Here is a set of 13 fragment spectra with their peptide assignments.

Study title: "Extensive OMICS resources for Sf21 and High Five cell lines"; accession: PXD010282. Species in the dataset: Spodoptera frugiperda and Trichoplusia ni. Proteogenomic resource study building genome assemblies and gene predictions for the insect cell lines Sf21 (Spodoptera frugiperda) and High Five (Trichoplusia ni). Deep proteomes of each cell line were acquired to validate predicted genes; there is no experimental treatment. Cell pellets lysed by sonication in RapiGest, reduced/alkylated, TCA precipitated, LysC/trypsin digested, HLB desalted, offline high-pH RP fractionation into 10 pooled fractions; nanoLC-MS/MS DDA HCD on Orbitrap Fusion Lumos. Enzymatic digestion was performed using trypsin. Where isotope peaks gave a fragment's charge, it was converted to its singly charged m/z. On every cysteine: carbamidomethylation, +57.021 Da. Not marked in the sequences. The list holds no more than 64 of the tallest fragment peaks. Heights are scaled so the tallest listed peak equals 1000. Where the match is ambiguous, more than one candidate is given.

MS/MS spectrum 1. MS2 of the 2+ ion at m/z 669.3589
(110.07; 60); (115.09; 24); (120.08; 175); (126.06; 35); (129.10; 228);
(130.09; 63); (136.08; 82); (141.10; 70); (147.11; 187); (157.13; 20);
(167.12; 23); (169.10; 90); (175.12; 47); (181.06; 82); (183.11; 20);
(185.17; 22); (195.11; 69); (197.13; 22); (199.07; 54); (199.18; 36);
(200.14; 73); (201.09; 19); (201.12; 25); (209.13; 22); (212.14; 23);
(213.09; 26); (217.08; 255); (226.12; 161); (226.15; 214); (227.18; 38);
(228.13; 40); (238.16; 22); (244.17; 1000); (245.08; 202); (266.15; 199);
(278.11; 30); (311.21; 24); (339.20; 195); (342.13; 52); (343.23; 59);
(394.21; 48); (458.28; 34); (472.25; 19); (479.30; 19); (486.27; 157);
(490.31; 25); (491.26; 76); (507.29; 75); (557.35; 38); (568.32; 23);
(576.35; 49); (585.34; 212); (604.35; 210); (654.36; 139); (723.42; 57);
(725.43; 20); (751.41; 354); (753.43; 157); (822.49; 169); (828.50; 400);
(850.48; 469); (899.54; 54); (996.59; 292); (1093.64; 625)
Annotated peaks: [(147.11, "y1+ +K"), (244.17, "y2+ +P"), (343.23, "y3+ +V"), (490.31, "y4+ +F"), (828.50, "y7+ +PQI"), (899.54, "y8+ +A"), (996.59, "y9+ +P"), (1093.64, "y10+ +P"), (245.08, "b2+ +DE"), (342.13, "b3+ +P"), (129.10, "y1-H2O+"), (130.09, "y1-NH3+"), (226.15, "y2-H2O+"), (217.08, "a2+"), (141.10, "internal-PA-CO"), (167.12, "internal-PP-CO"), (169.10, "internal-PA"), (195.11, "internal-PP"), (197.13, "internal-VP"), (226.12, "internal-PQ"), (266.15, "internal-PPA"), (339.20, "internal-PQI"), (394.21, "internal-PAPQ"), (486.27, "internal-PQIF"), (491.26, "internal-PPAPQ"), (507.29, "internal-PAPQI"), (585.34, "internal-PQIFV"), (604.35, "internal-PPAPQI"), (654.36, "internal-PAPQIF"), (120.08, "imm. F")]
Interpretation: DEPPAPQIFVPK - 99%

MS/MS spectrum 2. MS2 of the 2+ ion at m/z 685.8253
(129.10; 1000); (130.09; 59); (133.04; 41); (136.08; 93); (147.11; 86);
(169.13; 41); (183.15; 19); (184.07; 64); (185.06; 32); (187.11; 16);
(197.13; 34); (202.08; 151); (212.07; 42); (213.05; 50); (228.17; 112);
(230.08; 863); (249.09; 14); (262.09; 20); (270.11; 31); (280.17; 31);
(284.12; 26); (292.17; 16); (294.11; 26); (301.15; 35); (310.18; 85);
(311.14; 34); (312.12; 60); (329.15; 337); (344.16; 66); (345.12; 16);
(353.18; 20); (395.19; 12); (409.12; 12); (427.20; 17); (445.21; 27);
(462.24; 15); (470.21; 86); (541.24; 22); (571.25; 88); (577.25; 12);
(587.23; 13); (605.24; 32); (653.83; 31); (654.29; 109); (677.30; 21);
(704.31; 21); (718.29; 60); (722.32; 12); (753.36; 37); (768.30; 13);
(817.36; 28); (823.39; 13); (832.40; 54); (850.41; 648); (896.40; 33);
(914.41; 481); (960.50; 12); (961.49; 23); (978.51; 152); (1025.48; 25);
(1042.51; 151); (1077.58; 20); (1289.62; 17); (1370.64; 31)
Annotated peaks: [(147.11, "y1+ +K"), (310.18, "y2+ +Y"), (470.21, "y3+ +C"), (571.25, "y4+ +T"), (718.29, "y5+ +M(+15.99)"), (817.36, "y6+ +V"), (914.41, "y7+ +P"), (1042.51, "y8+ +K"), (230.08, "b2+ +ND"), (329.15, "b3+ +V"), (129.10, "y1-H2O+"), (130.09, "y1-NH3+"), (292.17, "y2-H2O+"), (654.29, "y5-CH4SO+"), (753.36, "y6-CH4SO+"), (850.41, "y7-CH4SO+"), (896.40, "y7-H2O+"), (978.51, "y8-CH4SO+"), (1025.48, "y8-NH3+"), (1077.58, "y9-CH4SO+"), (212.07, "b2-H2O+"), (213.05, "b2-NH3+"), (311.14, "b3-H2O+"), (312.12, "b3-NH3+"), (202.08, "a2+"), (301.15, "a3+"), (653.83, "precursor-CH4SO++"), (1370.64, "precursor+"), (169.13, "internal-PV-CO"), (197.13, "internal-PV"), (228.17, "internal-VK"), (249.09, "internal-M(+15.99)T"), (262.09, "internal-TC"), (344.16, "internal-PVM(+15.99)"), (409.12, "internal-M(+15.99)TC"), (445.21, "internal-PVM(+15.99)T"), (605.24, "internal-PVM(+15.99)TC"), (768.30, "internal-PVM(+15.99)TCY"), (133.04, "imm. C(cam)"), (136.08, "imm. Y")]
Interpretation: NDVKPVM(+15.99)TCYK - 99%

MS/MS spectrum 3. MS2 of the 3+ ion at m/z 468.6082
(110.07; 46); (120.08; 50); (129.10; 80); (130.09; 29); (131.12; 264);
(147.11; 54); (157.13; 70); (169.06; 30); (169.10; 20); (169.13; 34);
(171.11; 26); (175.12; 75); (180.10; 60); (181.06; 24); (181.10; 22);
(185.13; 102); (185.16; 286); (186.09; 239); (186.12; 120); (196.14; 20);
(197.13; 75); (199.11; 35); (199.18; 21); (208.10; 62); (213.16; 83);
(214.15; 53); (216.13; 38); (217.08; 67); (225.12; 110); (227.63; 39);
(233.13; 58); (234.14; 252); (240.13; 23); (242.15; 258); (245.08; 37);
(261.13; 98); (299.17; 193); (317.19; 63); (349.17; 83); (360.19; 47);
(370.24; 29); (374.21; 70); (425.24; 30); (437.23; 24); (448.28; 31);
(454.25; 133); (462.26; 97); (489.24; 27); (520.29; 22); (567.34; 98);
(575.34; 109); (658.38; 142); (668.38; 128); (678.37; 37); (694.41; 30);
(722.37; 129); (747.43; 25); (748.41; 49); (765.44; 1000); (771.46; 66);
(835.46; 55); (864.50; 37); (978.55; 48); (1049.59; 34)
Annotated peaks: [(175.12, "y1+ +R"), (317.19, "y3+ +AA"), (454.25, "y4+ +H"), (227.63, "y4++"), (567.34, "y5+ +I"), (668.38, "y6+ +T"), (765.44, "y7+ +P"), (864.50, "y8+ +V"), (978.55, "y9+ +N"), (1049.59, "y10+ +A"), (242.15, "b2+ +LQ"), (437.23, "y4-NH3+"), (747.43, "y7-H2O+"), (748.41, "y7-NH3+"), (225.12, "b2-NH3+"), (214.15, "a2+"), (299.17, "internal-IAN"), (520.29, "internal-PTIHA"), (110.07, "imm. H")]
Interpretation: LQIANVPTIHAAR - 99%

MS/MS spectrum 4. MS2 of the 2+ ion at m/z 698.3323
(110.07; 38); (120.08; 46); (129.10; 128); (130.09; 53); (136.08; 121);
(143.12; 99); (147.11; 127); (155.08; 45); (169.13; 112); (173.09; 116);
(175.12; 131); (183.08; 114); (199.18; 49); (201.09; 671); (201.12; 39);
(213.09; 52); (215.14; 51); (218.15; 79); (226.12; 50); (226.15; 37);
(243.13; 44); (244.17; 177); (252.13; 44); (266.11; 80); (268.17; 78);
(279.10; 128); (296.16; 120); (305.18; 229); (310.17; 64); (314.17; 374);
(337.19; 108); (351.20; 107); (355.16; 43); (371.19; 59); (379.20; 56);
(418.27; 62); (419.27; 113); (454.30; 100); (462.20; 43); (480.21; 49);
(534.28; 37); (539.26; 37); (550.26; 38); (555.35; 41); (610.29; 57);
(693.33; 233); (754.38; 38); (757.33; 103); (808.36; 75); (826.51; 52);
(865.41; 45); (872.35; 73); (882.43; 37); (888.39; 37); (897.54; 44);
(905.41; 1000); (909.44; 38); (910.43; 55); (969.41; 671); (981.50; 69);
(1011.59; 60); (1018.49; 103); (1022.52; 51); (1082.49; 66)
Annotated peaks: [(175.12, "y1+ +R"), (539.26, "y4+ +NSY"), (610.29, "y5+ +A"), (757.33, "y6+ +M(+15.99)"), (872.35, "y7+ +D"), (969.41, "y8+ +P"), (1082.49, "y9+ +L"), (201.09, "b2+ +EA"), (314.17, "b3+ +L"), (693.33, "y6-CH4SO+"), (808.36, "y7-CH4SO+"), (905.41, "y8-CH4SO+"), (1018.49, "y9-CH4SO+"), (183.08, "b2-H2O+"), (296.16, "b3-H2O+"), (173.09, "a2+"), (136.08, "imm. Y")]
Interpretation: EALLPDM(+15.99)ANSYR - 99%

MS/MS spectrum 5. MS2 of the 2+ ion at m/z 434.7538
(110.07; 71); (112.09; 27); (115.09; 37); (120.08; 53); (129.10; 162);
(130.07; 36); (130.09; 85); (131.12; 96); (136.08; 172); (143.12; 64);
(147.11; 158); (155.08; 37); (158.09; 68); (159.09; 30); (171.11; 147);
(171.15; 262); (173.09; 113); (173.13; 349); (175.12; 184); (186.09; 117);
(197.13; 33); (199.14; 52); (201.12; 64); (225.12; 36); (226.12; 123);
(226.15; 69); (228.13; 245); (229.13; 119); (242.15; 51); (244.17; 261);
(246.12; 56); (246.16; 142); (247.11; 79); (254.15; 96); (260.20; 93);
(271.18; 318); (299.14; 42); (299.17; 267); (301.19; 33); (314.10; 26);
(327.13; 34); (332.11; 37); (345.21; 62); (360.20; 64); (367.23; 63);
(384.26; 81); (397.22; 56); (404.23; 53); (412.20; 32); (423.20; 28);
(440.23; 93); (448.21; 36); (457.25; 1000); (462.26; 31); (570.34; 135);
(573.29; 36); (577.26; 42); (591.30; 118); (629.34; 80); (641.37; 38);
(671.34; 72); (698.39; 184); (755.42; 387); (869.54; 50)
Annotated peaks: [(175.12, "y1+ +R"), (360.20, "y4+ +GAG"), (457.25, "y5+ +P"), (229.13, "y5++"), (570.34, "y6+ +L"), (641.37, "y7+ +A"), (698.39, "y8+ +G"), (755.42, "y9+ +G"), (171.11, "b2+ +LG"), (228.13, "b3+ +G"), (299.17, "b4+ +A"), (158.09, "y1-NH3+"), (440.23, "y5-NH3+"), (143.12, "a2+"), (271.18, "a4+"), (155.08, "internal-PG"), (186.09, "internal-GGA"), (226.12, "internal-PGA"), (242.15, "internal-GAL"), (112.09, "imm. R-NH3")]
Interpretation: LGGALPGAGR - 99%

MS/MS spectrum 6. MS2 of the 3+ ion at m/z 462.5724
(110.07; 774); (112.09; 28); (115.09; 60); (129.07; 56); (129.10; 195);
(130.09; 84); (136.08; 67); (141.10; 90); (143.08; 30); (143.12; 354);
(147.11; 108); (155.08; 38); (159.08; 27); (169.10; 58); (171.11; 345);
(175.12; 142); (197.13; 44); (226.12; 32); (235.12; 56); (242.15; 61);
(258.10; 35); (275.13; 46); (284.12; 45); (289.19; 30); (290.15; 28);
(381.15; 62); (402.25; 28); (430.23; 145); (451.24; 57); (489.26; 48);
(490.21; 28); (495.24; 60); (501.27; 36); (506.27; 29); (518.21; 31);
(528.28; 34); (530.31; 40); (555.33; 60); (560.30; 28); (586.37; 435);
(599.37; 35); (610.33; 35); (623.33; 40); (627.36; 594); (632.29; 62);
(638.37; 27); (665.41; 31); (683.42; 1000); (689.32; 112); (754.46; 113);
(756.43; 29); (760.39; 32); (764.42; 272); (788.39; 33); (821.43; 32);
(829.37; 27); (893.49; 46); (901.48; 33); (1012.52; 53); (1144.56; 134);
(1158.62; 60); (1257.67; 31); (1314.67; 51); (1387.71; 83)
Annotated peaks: [(175.12, "y1+ +R"), (402.25, "y3+ +NL"), (530.31, "y4+ +Q"), (627.36, "y5+ +P"), (764.42, "y6+ +H"), (901.48, "y7+ +H"), (451.24, "y7++"), (1144.56, "y9+ +DQ"), (1314.67, "y11+ +GL"), (129.07, "b2+ +AG"), (242.15, "b3+ +L"), (610.33, "y5-NH3+"), (1012.52, "y8-NH3+"), (381.15, "internal-DQH"), (518.21, "internal-DQHH"), (110.07, "imm. H"), (112.09, "imm. R-NH3")]
Interpretation: AGLDQHHPQNLR - 99%

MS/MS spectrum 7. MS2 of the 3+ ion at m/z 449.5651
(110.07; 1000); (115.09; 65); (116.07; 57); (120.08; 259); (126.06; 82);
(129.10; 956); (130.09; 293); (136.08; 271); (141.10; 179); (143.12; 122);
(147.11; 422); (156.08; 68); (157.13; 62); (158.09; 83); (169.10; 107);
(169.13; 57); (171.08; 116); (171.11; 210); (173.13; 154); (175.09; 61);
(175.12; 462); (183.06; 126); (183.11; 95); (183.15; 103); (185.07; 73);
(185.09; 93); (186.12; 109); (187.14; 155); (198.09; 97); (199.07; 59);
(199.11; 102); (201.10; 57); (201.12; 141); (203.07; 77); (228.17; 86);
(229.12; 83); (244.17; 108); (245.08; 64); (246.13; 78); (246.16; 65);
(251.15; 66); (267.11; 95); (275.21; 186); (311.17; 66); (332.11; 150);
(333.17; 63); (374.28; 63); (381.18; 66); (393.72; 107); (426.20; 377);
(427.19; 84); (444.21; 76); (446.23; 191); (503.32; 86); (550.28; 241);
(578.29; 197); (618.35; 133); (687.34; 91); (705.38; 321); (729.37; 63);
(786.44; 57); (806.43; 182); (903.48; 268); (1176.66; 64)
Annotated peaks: [(147.11, "y1+ +K"), (275.21, "y2+ +K"), (374.28, "y3+ +V"), (503.32, "y4+ +E"), (618.35, "y5+ +D"), (705.38, "y6+ +S"), (806.43, "y7+ +T"), (903.48, "y8+ +P"), (444.21, "b4+"), (129.10, "y1-H2O+"), (130.09, "y1-NH3+"), (198.09, "b2-H2O+"), (199.07, "b2-NH3+"), (311.17, "b3-H2O+"), (426.20, "b4-H2O+"), (332.11, "internal-SDE")]
Interpretation: QSLDPTSDEVKK - 99%

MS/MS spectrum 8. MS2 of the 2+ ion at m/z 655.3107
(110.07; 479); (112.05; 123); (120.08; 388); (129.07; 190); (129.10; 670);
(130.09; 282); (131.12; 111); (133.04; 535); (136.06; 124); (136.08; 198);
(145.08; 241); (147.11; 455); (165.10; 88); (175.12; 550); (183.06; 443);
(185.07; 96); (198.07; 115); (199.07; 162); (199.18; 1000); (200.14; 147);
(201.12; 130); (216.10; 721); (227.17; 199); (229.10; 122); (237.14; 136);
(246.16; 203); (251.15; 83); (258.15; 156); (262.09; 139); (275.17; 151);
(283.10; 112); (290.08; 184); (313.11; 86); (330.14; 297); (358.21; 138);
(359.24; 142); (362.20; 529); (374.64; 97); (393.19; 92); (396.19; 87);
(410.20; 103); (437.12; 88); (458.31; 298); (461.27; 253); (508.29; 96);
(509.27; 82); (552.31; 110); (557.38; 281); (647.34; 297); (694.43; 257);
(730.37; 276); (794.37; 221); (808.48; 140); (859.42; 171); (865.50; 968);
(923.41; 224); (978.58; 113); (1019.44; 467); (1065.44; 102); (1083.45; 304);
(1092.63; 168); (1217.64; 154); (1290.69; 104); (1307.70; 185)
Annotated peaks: [(147.11, "y1+ +K"), (275.17, "y2+ +Q"), (362.20, "y3+ +S"), (461.27, "y4+ +V"), (647.34, "y6+ +GE"), (794.37, "y7+ +M(+15.99)"), (923.41, "y8+ +E"), (1083.45, "y9+ +C"), (227.17, "b2+ +LL"), (129.10, "y1-H2O+"), (130.09, "y1-NH3+"), (258.15, "y2-NH3+"), (730.37, "y7-CH4SO+"), (859.42, "y8-CH4SO+"), (1019.44, "y9-CH4SO+"), (1065.44, "y9-H2O+"), (199.18, "a2+"), (437.12, "internal-CEM(+15.99)"), (133.04, "imm. C(cam)")]
Interpretation: LLCEM(+15.99)GEVSQK - 99%

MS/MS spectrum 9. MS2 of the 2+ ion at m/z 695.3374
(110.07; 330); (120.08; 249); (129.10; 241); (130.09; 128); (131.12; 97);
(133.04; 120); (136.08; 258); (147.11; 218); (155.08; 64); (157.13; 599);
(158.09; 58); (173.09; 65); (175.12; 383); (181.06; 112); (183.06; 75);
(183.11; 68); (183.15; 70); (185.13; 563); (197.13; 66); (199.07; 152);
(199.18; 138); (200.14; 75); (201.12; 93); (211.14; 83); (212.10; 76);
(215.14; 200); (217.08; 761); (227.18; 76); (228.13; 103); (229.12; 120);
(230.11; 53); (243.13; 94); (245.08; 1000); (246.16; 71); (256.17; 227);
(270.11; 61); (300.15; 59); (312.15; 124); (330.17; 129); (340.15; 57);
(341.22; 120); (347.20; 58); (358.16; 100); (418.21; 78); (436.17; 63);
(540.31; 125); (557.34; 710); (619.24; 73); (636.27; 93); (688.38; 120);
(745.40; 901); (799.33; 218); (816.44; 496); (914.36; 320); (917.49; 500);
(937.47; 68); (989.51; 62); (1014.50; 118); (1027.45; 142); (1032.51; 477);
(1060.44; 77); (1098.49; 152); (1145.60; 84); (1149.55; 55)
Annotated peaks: [(175.12, "y1+ +R"), (246.16, "y2+ +A"), (347.20, "y3+ +T"), (557.34, "y5+ +PL"), (688.38, "y6+ +M"), (745.40, "y7+ +G"), (816.44, "y8+ +A"), (917.49, "y9+ +T"), (1032.51, "y10+ +D"), (1145.60, "y11+ +L"), (245.08, "b2+ +DE"), (358.16, "b3+ +L"), (158.09, "y1-NH3+"), (540.31, "y5-NH3+"), (1014.50, "y10-H2O+"), (340.15, "b3-H2O+"), (217.08, "a2+"), (330.17, "a3+"), (155.08, "internal-TA-H2O"), (173.09, "internal-TA"), (183.15, "internal-PL-CO"), (197.13, "internal-LT-H2O"), (201.12, "internal-LD-CO"), (211.14, "internal-PL"), (212.10, "internal-TAG-H2O"), (215.14, "internal-LT"), (229.12, "internal-LD"), (230.11, "internal-TAG"), (243.13, "internal-EL")]
Interpretation: DELDTAGMPLTAR - 99%

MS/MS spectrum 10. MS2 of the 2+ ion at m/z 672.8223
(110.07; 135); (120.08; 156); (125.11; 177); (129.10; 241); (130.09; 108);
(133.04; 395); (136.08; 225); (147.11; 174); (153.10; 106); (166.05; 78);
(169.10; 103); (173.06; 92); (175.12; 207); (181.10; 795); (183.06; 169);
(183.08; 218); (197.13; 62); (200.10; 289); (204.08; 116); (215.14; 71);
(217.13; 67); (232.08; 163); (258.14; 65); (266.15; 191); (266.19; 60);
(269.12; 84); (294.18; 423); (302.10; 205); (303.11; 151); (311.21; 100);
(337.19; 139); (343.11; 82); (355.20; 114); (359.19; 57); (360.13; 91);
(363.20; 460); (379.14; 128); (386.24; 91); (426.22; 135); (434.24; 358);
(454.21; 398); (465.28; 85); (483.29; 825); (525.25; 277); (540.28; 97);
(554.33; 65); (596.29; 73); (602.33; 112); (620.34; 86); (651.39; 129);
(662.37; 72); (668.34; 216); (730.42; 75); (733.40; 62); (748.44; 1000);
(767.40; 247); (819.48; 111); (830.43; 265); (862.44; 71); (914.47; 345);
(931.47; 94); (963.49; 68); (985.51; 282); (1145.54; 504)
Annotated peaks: [(175.12, "y1+ +R"), (540.28, "y4+ +YTT"), (668.34, "y5+ +Q"), (767.40, "y6+ +V"), (914.47, "y7+ +F"), (985.51, "y8+ +A"), (1145.54, "y9+ +C"), (200.10, "b2+ +AQ"), (360.13, "b3+ +C"), (183.08, "b2-NH3+"), (343.11, "b3-NH3+"), (379.14, "internal-CAF"), (120.08, "imm. F"), (133.04, "imm. C(cam)"), (136.08, "imm. Y")]
Interpretation: AQCAFVQYTTR - 99%

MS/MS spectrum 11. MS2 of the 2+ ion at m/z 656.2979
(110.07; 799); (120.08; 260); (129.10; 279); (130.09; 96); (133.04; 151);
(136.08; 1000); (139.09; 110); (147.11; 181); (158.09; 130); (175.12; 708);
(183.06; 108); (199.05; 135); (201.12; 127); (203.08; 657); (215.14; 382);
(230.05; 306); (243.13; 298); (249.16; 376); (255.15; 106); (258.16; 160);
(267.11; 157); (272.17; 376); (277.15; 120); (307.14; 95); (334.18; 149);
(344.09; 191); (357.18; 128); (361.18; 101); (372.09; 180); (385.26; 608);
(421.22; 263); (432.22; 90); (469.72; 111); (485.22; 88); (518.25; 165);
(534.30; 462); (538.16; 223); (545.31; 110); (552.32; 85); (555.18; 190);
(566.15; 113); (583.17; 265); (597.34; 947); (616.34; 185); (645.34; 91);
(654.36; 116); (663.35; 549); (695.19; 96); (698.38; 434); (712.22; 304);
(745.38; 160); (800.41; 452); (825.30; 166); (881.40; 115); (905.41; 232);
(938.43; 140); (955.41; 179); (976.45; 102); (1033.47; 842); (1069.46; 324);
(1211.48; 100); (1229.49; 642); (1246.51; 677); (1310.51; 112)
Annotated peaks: [(147.11, "y1+ +K"), (307.14, "y2+ +C"), (955.41, "y8+"), (1069.46, "y9+ +N"), (243.13, "b2+ +LE"), (357.18, "b3+ +N"), (129.10, "y1-H2O+"), (130.09, "y1-NH3+"), (215.14, "a2+"), (120.08, "imm. F"), (133.04, "imm. C(cam)")]
Interpretation: LENDDAFSLCK - 90%

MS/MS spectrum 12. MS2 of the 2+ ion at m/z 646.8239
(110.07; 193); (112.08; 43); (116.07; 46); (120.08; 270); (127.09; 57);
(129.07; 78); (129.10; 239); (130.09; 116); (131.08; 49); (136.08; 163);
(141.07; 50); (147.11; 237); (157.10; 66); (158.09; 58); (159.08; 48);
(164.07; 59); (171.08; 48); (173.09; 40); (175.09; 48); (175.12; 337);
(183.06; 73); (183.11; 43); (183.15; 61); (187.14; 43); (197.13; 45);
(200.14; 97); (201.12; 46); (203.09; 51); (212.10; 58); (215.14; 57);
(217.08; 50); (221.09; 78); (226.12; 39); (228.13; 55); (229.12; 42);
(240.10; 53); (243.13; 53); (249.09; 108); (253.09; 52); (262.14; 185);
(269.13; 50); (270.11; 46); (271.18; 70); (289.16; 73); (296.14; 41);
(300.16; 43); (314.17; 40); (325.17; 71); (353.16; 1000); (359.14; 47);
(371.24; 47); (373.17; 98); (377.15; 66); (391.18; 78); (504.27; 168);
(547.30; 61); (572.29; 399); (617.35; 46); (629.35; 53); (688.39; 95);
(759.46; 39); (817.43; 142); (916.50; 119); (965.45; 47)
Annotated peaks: [(147.11, "y1+ +K"), (262.14, "y2+ +D"), (391.18, "y3+ +E"), (504.27, "y4+ +L"), (617.35, "y5+ +I"), (688.39, "y6+ +A"), (817.43, "y7+ +E"), (916.50, "y8+ +V"), (249.09, "b2+ +M(+15.99)T"), (377.15, "b3+ +Q"), (129.10, "y1-H2O+"), (130.09, "y1-NH3+"), (373.17, "y3-H2O+"), (359.14, "b3-H2O+"), (221.09, "a2+"), (300.16, "internal-VEA"), (314.17, "internal-EAI")]
Interpretation: M(+15.99)TQVEAILEDK - 99%

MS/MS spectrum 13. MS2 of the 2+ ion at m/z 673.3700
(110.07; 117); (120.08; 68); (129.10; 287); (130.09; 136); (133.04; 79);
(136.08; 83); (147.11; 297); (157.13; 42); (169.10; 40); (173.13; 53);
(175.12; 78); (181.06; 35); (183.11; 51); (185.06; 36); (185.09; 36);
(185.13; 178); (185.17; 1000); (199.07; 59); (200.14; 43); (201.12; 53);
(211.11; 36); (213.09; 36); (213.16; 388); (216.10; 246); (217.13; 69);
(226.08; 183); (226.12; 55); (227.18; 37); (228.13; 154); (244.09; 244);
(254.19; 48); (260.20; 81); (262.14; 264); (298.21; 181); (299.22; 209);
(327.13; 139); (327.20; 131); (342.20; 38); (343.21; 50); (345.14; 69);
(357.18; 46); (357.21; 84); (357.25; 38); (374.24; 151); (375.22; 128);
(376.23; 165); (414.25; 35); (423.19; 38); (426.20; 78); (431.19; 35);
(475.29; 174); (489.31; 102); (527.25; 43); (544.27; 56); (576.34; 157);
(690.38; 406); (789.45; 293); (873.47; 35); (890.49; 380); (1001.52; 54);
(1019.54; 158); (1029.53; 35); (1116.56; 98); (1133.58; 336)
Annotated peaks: [(147.11, "y1+ +K"), (260.20, "y2+ +L"), (374.24, "y3+ +N"), (475.29, "y4+ +T"), (576.34, "y5+ +T"), (690.38, "y6+ +N"), (789.45, "y7+ +V"), (890.49, "y8+ +T"), (1019.54, "y9+ +E"), (1133.58, "y10+ +N"), (213.16, "b2+ +VL"), (327.20, "b3+ +N"), (129.10, "y1-H2O+"), (130.09, "y1-NH3+"), (357.21, "y3-NH3+"), (873.47, "y8-NH3+"), (1001.52, "y9-H2O+"), (1116.56, "y10-NH3+"), (185.17, "a2+"), (173.13, "internal-TV-CO"), (183.11, "internal-TV-H2O"), (200.14, "internal-LN-CO"), (201.12, "internal-TV"), (216.10, "internal-NT"), (226.08, "internal-NE-H2O"), (228.13, "internal-LN"), (244.09, "internal-NE"), (327.13, "internal-NET-H2O"), (345.14, "internal-NET"), (357.18, "internal-LNE"), (431.19, "internal-NTTN")]
Interpretation: VLNETVNTTNLK - 99%